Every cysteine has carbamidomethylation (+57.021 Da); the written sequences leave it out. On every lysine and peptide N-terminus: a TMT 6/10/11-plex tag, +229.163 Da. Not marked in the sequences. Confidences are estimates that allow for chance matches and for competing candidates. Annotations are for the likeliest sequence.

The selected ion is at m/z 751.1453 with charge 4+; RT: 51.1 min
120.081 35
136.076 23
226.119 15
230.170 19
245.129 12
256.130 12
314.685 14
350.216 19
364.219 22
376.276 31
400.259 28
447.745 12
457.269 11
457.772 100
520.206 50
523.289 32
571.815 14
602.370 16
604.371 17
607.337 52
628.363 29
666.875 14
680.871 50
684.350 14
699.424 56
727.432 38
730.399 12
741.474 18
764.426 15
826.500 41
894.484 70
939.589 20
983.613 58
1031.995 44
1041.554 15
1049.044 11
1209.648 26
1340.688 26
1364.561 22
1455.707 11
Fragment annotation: 120.081 = immonium F, 136.076 = immonium Y, 230.170 = tag ion, 350.216 = y4++, 376.276 = y1, 602.370 = y3, 628.363 = b4, 699.424 = y4, 727.432 = b5, 826.500 = b6, 939.589 = b7, 1031.995 = y16++
Candidate peptides: {"GNVQVVIPFLTESYSSSQDPPEK with a sodium ion in place of a proton (+21.982 Da) (unlocalised)": "40%"}

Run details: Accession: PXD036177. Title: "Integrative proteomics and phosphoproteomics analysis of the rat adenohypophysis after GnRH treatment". Organism(s): Rattus norvegicus. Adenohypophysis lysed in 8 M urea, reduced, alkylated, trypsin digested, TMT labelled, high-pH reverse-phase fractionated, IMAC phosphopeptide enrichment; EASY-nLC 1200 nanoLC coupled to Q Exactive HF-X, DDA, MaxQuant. Sample details: material: adenohypophysis; multiplexed conditions: negative control and GnRH (gonadorelin) treated. Proteins were subjected to digestion with trypsin. The peptide ions were fragmented by HCD.